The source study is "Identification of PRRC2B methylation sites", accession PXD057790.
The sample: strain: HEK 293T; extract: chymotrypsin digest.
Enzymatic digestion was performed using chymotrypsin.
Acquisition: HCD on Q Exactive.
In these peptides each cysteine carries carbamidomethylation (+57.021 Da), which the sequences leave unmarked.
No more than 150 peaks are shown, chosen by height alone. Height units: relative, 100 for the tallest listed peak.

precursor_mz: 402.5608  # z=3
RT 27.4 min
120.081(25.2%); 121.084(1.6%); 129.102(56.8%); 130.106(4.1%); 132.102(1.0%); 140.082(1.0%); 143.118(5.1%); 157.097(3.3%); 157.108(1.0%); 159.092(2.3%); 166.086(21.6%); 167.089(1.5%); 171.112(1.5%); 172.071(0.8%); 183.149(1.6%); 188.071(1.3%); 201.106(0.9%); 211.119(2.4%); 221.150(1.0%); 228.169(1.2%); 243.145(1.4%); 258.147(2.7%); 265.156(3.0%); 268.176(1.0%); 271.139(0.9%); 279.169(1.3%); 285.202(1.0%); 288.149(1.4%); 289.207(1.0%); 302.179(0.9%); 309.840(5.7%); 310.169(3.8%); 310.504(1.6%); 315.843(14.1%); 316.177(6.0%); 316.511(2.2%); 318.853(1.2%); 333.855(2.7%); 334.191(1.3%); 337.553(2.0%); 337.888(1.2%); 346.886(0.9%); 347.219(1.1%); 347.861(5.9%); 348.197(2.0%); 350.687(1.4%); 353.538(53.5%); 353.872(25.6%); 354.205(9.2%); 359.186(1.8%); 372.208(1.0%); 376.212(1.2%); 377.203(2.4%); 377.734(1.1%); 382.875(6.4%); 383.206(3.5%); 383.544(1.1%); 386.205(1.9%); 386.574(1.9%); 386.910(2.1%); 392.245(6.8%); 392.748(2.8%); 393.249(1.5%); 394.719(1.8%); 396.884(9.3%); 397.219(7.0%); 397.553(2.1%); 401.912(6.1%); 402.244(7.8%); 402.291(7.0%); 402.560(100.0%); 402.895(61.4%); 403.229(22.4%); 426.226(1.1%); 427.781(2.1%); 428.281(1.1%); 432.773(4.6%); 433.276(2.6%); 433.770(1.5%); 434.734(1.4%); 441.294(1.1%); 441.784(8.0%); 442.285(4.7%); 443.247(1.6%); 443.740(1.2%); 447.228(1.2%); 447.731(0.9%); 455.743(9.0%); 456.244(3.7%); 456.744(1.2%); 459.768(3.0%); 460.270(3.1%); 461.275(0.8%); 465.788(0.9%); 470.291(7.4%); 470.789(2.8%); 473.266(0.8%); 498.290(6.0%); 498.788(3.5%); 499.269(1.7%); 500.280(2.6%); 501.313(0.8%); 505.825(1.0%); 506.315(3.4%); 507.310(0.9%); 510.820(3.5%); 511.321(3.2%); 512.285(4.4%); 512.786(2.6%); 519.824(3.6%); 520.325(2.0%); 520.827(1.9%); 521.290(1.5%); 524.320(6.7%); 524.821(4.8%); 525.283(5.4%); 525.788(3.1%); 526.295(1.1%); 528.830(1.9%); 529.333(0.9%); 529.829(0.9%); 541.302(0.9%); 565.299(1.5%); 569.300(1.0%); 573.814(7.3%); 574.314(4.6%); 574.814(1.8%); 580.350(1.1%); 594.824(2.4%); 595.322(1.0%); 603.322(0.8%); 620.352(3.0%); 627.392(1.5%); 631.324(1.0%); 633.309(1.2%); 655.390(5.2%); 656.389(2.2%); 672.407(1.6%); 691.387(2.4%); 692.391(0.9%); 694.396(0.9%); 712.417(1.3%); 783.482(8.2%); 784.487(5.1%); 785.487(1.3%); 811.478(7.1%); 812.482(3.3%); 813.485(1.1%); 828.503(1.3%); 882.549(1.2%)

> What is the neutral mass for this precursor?
Result 1204.661 Da; calc: (m/z − 1.00728) × 3.

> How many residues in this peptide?
It contains 10 residues.

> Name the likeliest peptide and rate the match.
{"RMARANARLF": 0.99}

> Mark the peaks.
m/z 402.56: precursor^3
m/z 402.90: precursor^3+i
m/z 120.08: imm. F
m/z 403.23: precursor^3+2i
m/z 166.09: y1
m/z 396.88: precursor-17^3
m/z 455.74: b8-17^2
m/z 397.22: precursor-17^3+i
m/z 525.28: y9^2
m/z 512.29: b9-17^2
m/z 456.24: b8-17^2+i
m/z 525.79: y9^2+i
m/z 460.27: y8^2+i
m/z 459.77: y8^2
m/z 620.35: y5
m/z 258.15: b4^2
m/z 512.79: b9-17^2+i
m/z 377.20: b7-18^2
m/z 691.39: y6
m/z 397.55: precursor-17^3+2i
m/z 386.21: b7^2
m/z 359.19: b3
m/z 121.08: imm. F+i
m/z 167.09: y1+i
m/z 288.15: b2
m/z 350.69: b6^2
m/z 279.17: y2
m/z 456.74: b8-17^2+2i
m/z 569.30: b5-17
m/z 692.39: y6+i
m/z 603.32: y5-17

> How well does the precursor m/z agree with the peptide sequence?
Error -0.5 ppm vs. calculated m/z 402.5610.

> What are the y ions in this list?
y1, y2, y5, y6, y8 and y9.